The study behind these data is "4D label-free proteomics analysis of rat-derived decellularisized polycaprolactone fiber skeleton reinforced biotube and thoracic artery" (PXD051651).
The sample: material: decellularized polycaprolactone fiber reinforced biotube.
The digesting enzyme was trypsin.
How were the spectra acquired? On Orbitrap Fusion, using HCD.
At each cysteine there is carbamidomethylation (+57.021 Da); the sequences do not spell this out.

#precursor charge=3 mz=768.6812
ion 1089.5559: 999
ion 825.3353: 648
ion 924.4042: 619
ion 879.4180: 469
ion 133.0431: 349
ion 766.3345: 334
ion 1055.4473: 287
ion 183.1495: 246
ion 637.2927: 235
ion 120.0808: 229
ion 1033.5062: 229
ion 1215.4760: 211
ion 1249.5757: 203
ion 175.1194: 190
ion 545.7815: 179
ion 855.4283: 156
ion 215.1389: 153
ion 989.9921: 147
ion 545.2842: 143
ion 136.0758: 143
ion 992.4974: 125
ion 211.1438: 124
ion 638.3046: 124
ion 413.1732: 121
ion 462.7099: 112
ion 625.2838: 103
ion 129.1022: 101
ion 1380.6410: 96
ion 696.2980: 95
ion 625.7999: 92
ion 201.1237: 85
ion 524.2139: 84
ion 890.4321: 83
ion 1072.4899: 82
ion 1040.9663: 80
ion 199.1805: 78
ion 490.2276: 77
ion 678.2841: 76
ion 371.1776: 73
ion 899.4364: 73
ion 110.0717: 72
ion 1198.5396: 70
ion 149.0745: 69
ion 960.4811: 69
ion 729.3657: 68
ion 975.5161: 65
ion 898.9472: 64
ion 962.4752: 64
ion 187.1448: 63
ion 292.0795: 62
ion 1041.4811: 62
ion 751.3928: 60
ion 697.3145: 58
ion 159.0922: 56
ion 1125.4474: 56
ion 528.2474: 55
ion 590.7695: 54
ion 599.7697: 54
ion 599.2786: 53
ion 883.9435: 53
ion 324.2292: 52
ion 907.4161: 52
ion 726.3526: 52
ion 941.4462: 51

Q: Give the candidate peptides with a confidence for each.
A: DHGDVTAEVMCPILEFEADR
Confidence: 99%

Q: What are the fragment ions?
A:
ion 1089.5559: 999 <y_9>
ion 825.3353: 648 <b_8>
ion 924.4042: 619 <b_9>
ion 879.4180: 469 <y_7>
ion 133.0431: 349 <C(cam) immonium>
ion 766.3345: 334 <y_6>
ion 1055.4473: 287 <b_10>
ion 183.1495: 246 <internal PI-CO>
ion 637.2927: 235 <y_5>
ion 120.0808: 229 <F immonium>
ion 1033.5062: 229 <?>
ion 1215.4760: 211 <b_11>
ion 1249.5757: 203 <y_10>
ion 175.1194: 190 <y_1>
ion 545.7815: 179 <y_9++ M+1>
ion 855.4283: 156 <?>
ion 215.1389: 153 <?>
ion 989.9921: 147 <?>
ion 545.2842: 143 <y_9++>
ion 136.0758: 143 <?>
ion 992.4974: 125 <y_8>
ion 211.1438: 124 <internal PI>
ion 638.3046: 124 <?>
ion 413.1732: 121 <b_8++>
ion 462.7099: 112 <b_9++>
ion 625.2838: 103 <?>
ion 129.1022: 101 <?>
ion 1380.6410: 96 <y_11>
ion 696.2980: 95 <b_7>
ion 625.7999: 92 <?>
ion 201.1237: 85 <internal VT>
ion 524.2139: 84 <b_5>
ion 890.4321: 83 <?>
ion 1072.4899: 82 <?>
ion 1040.9663: 80 <?>
ion 199.1805: 78 <?>
ion 490.2276: 77 <y_4>
ion 678.2841: 76 <b_7-H2O>
ion 371.1776: 73 <internal CPI>
ion 899.4364: 73 <?>
ion 110.0717: 72 <H immonium>
ion 1198.5396: 70 <?>
ion 149.0745: 69 <?>
ion 960.4811: 69 <?>
ion 729.3657: 68 <?>
ion 975.5161: 65 <?>
ion 898.9472: 64 <?>
ion 962.4752: 64 <?>
ion 187.1448: 63 <?>
ion 292.0795: 62 <internal MC>
ion 1041.4811: 62 <?>
ion 751.3928: 60 <?>
ion 697.3145: 58 <?>
ion 159.0922: 56 <?>
ion 1125.4474: 56 <?>
ion 528.2474: 55 <?>
ion 590.7695: 54 <?>
ion 599.7697: 54 <?>
ion 599.2786: 53 <?>
ion 883.9435: 53 <?>
ion 324.2292: 52 <internal PIL>
ion 907.4161: 52 <?>
ion 726.3526: 52 <?>
ion 941.4462: 51 <?>

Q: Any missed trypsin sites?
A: No.